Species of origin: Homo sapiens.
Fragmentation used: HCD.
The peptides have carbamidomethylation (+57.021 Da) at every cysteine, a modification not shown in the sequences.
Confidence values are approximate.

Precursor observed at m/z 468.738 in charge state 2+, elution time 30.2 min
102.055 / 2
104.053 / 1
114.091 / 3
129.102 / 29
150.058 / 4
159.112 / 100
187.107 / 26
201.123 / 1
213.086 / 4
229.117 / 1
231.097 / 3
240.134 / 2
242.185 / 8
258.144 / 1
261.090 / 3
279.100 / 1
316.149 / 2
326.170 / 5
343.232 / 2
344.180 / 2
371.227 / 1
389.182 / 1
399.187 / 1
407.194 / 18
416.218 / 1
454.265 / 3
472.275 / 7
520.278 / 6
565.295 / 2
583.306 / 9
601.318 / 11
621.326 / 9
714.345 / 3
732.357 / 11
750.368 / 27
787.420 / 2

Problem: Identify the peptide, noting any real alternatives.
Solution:
#1 SVETLKEM 99%

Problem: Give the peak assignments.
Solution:
102.055  immonium E
104.053  immonium M
150.058  y1+
159.112  a2+
187.107  b2+
201.123  internal VE-CO
213.086  internal ET-H2O
229.117  internal VE
231.097  internal ET
240.134  internal KE-H2O
242.185  internal LK
258.144  internal KE
261.090  y2-H2O+
279.100  y2+
316.149  b3+
326.170  internal ETL-H2O
343.232  internal TLK
344.180  internal ETL
371.227  internal LKE
389.182  y3-H2O+
399.187  b4-H2O+
407.194  y3+
416.218  y7-H2O++
472.275  internal ETLK
520.278  y4+
621.326  y5+
732.357  y6-H2O+
750.368  y6+
787.420  b7+

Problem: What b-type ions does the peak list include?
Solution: b2, b3 and b7.

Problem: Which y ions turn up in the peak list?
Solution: y1, y2, y3, y4, y5 and y6.

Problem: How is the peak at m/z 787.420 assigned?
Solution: For m/z 787.420, the assignment is b7+: the first 7 residues (SVETLKE), charge 1+.

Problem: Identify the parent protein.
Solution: Pyruvate kinase PKM (PKM, P14618), residues 57 to 64.